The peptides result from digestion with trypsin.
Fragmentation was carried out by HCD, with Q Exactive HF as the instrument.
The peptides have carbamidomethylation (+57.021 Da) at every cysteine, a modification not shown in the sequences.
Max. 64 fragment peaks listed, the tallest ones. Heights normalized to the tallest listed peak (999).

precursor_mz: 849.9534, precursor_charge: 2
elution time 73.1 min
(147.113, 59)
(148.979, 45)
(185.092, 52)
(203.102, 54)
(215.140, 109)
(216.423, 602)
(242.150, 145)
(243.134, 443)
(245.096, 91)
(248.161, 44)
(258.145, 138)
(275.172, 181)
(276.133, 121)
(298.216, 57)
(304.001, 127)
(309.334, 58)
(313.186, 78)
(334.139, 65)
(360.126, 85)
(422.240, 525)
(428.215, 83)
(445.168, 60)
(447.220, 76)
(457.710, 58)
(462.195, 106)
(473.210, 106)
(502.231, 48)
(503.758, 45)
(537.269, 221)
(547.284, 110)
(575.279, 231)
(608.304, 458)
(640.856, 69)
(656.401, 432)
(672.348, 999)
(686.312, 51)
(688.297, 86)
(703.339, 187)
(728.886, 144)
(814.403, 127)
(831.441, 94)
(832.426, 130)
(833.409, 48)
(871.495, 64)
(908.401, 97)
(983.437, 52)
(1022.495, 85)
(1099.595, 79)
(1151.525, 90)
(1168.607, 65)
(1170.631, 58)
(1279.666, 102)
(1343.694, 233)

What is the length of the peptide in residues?
Number of residues: 15.

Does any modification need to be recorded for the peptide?
Yes, it carries oxidation on M5.

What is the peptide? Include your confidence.
IEIPM(ox)DLSQPPTITK (0.90); IEIP(ox)MDLSQPPTITK (0.10)

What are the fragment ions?
mz,ion
147.11,y1
248.16,y2
656.40,y6
871.50,y8
1099.60,y10
1343.69,y12
672.35,y12^2
728.89,y13^2
243.13,b2
215.14,a2
473.21,int. IPM(ox)D
688.30,int. PM(ox)DLSQ

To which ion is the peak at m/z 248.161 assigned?
m/z 248.161 is identified as y2, representing the last 2 residues (TK), charge 1+.

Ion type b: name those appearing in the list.
b2.